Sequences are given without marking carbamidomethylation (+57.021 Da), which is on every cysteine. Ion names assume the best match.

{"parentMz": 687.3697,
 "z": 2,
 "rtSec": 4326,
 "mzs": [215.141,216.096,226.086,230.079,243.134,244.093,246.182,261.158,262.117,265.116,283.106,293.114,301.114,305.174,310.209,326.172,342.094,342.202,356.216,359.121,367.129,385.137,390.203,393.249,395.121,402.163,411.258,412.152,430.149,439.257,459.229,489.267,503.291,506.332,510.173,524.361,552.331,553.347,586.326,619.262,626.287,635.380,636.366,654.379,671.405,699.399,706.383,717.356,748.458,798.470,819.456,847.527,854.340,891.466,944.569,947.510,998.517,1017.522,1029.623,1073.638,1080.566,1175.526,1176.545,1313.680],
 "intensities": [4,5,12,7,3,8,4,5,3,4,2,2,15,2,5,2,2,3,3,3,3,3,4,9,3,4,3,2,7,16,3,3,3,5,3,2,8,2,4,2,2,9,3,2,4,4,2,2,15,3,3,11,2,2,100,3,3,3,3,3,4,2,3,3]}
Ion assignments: 246.182: y2 +VK; 393.249: y3 +F; 506.332: y4 +L; 635.380: y5 +E; 748.458: y6 +I; 847.527: y7 +V; 944.569: y8 +P; 1073.638: y9 +E; 301.114: b3 +ADN; 430.149: b4 +E; 626.287: b6 +PV; 283.106: b3-H2O; 412.152: b4-H2O; 510.173: b5-NH3; 402.163: a4; 216.096: int NE-CO; 230.079: int DN; 243.134: int IE; 244.093: int NE; 261.158: int LF; 310.209: int PVI; 326.172: int EPV; 342.202: int VIE; 356.216: int IEL; 359.121: int DNE; 390.203: int ELF; 439.257: int EPVI; 489.267: int ELFV
Proposed peptide: ADNEPVIELFVK, probability 0.99
Mods: none | Chemical formula: C63H100N14O20 | Calculated mass: 1372.7238 Da | Error: +0.7 ppm | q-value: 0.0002 | Measured neutral mass: 1372.725 Da

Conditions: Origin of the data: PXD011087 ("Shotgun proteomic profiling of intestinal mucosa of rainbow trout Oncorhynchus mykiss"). The origin of the sample is Oncorhynchus mykiss. Experimental condition: material: posterior intestinal mucosa; treatment: Yersinia ruckeri biotype 2 (A7959-11) bath exposure; time: 3 days post exposure; extract: FASP tryptic digest. Enzyme: trypsin. The mass spectrometer used for acquisition was TripleTOF 5600.